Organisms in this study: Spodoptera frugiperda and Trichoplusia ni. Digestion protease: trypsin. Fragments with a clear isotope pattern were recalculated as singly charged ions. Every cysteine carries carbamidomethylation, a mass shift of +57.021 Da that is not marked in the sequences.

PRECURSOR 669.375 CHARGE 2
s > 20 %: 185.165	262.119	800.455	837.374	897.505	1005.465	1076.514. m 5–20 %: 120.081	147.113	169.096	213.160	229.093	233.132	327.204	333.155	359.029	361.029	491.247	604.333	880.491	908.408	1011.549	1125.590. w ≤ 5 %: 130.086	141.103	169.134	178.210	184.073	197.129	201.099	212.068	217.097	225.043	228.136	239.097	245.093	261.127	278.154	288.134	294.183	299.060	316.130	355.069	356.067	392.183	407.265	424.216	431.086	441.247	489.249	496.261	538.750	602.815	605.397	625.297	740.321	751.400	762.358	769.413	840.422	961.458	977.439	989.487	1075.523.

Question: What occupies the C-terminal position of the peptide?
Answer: Lysine (K).

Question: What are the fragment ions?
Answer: 147.113 = y_1 | 491.247 = y_4 | 604.333 = y_5 | 800.455 = y_7 | 897.505 = y_8 | 1011.549 = y_9 | 1125.590 = y_10 | 213.160 = b_2 | 327.204 = b_3 | 441.247 = b_4 | 130.086 = y_1-NH3 | 424.216 = b_4-NH3 | 185.165 = a_2 | 294.183 = int PPV | 407.265 = int PPVL

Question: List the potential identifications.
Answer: VINNPPVLNTEK, 99%

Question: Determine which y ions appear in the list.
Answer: y1, y4, y5, y7, y8, y9 and y10.

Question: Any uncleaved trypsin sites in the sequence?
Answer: None were missed.

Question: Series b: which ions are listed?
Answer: b2, b3 and b4.

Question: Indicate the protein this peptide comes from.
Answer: DNA repair protein complementing XP-G cells homolog (LOC113493175, A0A7E5VET3, Trichoplusia ni), residues 698 to 709.